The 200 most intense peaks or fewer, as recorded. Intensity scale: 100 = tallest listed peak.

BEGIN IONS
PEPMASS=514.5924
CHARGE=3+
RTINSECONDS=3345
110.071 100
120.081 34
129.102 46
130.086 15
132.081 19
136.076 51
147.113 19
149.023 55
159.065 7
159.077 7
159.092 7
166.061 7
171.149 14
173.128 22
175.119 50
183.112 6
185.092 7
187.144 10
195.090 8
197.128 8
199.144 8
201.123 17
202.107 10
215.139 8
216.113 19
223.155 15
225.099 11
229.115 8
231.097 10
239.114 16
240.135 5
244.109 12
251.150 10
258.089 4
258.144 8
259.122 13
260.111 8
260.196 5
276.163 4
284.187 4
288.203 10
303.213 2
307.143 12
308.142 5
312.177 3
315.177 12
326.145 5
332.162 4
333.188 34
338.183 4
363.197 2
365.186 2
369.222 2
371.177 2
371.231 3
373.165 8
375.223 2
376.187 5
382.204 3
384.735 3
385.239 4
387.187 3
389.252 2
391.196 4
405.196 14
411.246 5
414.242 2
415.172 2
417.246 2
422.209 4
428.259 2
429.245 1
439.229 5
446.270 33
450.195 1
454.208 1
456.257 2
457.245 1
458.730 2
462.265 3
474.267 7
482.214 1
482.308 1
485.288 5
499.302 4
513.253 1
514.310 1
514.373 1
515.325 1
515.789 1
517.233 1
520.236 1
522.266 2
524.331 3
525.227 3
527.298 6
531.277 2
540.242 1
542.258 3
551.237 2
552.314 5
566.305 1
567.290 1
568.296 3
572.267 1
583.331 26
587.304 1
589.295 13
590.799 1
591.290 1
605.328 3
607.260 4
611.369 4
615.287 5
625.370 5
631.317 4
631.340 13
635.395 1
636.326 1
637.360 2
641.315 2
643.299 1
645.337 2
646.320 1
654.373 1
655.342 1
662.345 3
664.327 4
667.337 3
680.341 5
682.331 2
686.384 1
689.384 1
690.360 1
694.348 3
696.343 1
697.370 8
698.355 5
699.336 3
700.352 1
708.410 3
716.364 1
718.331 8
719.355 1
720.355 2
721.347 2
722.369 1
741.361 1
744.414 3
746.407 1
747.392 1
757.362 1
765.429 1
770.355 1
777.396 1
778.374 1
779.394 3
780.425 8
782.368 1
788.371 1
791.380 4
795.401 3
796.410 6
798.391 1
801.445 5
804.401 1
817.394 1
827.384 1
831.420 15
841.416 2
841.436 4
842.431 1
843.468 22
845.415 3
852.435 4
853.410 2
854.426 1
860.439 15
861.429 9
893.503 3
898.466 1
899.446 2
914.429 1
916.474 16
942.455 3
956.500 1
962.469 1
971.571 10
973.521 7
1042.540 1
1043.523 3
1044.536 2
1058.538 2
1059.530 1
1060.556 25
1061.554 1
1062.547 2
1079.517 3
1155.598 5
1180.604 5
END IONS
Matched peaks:
110.071	imm. H
136.076	imm. Y
159.092	imm. W
175.119	y1
216.113	a2
244.109	b2
315.177	y3-H2O
326.145	int(THS)
333.188	y3
338.183	int(HSI)
391.196	int(IYN)
415.172	int(YNH)
422.209	y7-NH3++
428.259	y4-H2O
429.245	y4-NH3
439.229	int(THSI)
446.270	y4
482.214	b4
522.266	y9-NH3++
540.242	b9-NH3++
551.237	b5-H2O
566.305	y5-NH3
583.331	y5
590.799	y10-NH3++
641.315	y11-NH3++
664.327	b6-H2O
680.341	y6-NH3
682.331	b6
697.370	y6
827.384	b7-H2O
860.439	y7
956.500	y8-NH3
973.521	y8
1042.540	y9-H2O
1043.523	y9-NH3
1060.556	y9
1061.554	y9 isotope
Candidates:
1. GWTHSIYNHISAR, probability 99%
Modifications: none
Chemical formula: C69H100N22O19
Theoretical neutral mass: 1540.7535 Da
Precursor mass error: +1.2 ppm
Share of listed intensity explained: 34%
Bond coverage: 9 of 12
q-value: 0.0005
Measured neutral mass: 1540.755 Da

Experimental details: Organism of origin: Schistosoma mansoni. Recorded for this sample: material: male head; time: adult, 45 days after mouse infection; sex: male. Digestion of the proteins employed trypsin.